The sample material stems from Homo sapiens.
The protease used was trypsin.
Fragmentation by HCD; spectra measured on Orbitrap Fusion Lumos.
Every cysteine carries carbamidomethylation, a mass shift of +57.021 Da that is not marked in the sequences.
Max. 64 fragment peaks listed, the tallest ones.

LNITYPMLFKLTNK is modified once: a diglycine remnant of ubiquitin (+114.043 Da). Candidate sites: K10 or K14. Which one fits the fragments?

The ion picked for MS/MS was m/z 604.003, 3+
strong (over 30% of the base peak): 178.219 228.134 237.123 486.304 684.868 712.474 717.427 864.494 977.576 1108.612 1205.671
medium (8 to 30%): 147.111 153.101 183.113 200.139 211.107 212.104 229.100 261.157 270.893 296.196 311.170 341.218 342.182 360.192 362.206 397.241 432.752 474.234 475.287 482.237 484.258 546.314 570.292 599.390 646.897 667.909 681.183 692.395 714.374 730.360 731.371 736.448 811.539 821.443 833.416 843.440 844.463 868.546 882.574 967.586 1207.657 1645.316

LNITYPMLFK(gg)LTNK, modified at K10. Localization to K10 is in line with y1 at 147.111, y3 at 362.206 and y4 at 475.287; localization to K14 is not.

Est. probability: 0.99
Fragment assignments: y1 = 147.11, a2 = 200.14, b2-NH3 = 211.11, b2 = 228.13, internal-PM = 229.10, y2 = 261.16, b3 = 341.22, internal-PML = 342.18, y3 = 362.21, y6++ = 432.75, y4 = 475.29, y10++ = 684.87, y5 = 717.43, b7 = 833.42, y6 = 864.49, y7 = 977.58, y8 = 1108.61, y9 = 1205.67